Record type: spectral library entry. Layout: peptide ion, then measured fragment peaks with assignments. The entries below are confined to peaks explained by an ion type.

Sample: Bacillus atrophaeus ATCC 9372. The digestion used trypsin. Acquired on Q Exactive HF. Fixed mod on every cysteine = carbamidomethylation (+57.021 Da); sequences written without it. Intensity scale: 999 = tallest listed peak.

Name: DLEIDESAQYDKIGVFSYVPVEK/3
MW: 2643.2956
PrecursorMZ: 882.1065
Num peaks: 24
197.128 111 internal VP
201.123 687 a2
215.139 100 internal LE-CO
229.117 507 b2
243.133 46 internal LE
245.075 67 internal DE
258.144 95 y2-H2O
276.155 105 y2
326.170 125 internal PVE
358.160 422 b3
472.276 999 y4
571.341 112 y5
734.402 109 y6
821.444 168 y7
822.436 118 y14++
886.463 48 y15++
968.508 272 y8
1067.559 63 y9
1087.538 128 y19++
1088.031 228 y19++ isotope
1124.603 232 y10
1144.058 114 y20++
1208.576 82 y21++
1577.714 54 b14
P(correct): 99%

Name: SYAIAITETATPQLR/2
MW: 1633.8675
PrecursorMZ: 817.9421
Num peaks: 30
136.075 52 imm(Y)
157.133 87 internal AI-CO
175.118 209 y1
185.128 91 internal AI
199.108 61 internal TP
223.107 193 a2
251.102 368 b2
256.166 95 internal AIA
288.201 46 y2
304.128 66 b3-H2O
322.138 686 b3
407.227 81 a4
417.211 100 b4-H2O
435.224 157 b4
478.267 91 a5
488.249 216 b5-H2O
496.286 72 y4-NH3
506.259 278 b5
513.313 471 y4
601.332 47 b6-H2O
614.361 277 y5
619.343 39 b6
685.398 216 y6
786.447 381 y7
915.484 311 y8
998.515 73 y9-H2O
1016.534 999 y9
1111.600 44 y10-H2O
1129.620 498 y10
1200.655 534 y11
P(correct): 99%